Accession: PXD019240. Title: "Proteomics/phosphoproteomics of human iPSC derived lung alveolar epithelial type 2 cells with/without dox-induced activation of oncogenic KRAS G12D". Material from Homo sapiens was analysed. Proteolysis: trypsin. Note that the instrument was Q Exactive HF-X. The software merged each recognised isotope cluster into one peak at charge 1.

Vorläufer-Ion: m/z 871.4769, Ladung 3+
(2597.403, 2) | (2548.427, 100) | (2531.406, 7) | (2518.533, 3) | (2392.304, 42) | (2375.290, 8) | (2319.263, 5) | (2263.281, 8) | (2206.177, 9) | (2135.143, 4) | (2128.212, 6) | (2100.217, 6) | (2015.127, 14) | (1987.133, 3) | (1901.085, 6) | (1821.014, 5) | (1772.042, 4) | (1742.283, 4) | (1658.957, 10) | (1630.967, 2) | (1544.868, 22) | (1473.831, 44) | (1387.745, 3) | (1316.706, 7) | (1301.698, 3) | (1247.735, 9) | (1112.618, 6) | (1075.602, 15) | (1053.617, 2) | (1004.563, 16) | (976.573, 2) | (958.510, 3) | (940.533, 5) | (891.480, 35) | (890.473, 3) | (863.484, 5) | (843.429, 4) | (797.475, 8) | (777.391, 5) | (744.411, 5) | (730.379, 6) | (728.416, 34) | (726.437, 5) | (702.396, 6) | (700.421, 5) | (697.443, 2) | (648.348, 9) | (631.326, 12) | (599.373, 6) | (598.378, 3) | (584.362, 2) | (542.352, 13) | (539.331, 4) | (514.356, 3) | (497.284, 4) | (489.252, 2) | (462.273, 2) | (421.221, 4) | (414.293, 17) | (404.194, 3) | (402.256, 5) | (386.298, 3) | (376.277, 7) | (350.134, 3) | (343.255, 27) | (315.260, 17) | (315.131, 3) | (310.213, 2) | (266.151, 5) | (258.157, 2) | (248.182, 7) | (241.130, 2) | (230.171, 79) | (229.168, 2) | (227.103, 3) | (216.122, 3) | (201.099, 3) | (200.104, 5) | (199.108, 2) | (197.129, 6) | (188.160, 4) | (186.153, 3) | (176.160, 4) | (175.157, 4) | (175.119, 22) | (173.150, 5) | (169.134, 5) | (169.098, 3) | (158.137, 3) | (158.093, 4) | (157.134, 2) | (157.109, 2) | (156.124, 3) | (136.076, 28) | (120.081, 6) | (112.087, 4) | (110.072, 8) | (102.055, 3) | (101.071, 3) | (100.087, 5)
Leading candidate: [+229.1629]-LAQGEYIAPEK[+229.1629]IENIYM[+15.9949]R (99%)
PTMs: a TMT 6/10/11-plex tag on the N-terminus, a TMT 6/10/11-plex tag on K11 and oxidation on M17 | Molecular formula: C112[13C]8H192N26[15N]2O34S | Error: +0.1 ppm | Bond coverage: 15 of 17 | Protein: Long-chain-fatty-acid--CoA ligase 1 (ACSL1, P33121) | Measured neutral mass: 2611.409 Da
Fragment annotation:
imm. Q	101.071
imm. E	102.055
imm. R-NH3	112.087
imm. Y	136.076
y1-H2O	157.109
y1-NH3	158.093
y1	175.119
cleaved tag	230.171
y2-CH4SO	258.157
internal QGE	315.131
a1	315.260
b1	343.255
internal GEY	350.134
a2	386.298
b2	414.293
y3-CH4SO	421.221
a3	514.356
b3	542.352
internal PEK[+229.1629]	584.362
b4	599.373
y5-CH4SO	648.348
internal PEK[+229.1629]I	697.443
a5	700.421
b5	728.416
y6-CH4SO	777.391
a6	863.484
y7-CH4SO	890.473
b6	891.480
internal PEK[+229.1629]IEN	940.533
a7	976.573
b7	1004.563
b8	1075.602
y8-CH4SO	1247.735
b10	1301.698
y10-CH4SO	1473.831
y11-CH4SO	1544.868
a11	1630.967
b11	1658.957
b12	1772.042
y13-CH4SO	1821.014
b13	1901.085
a14	1987.133
b14	2015.127
a15	2100.217
b15	2128.212
y16-CH4SO	2135.143
y17-CH4SO	2206.177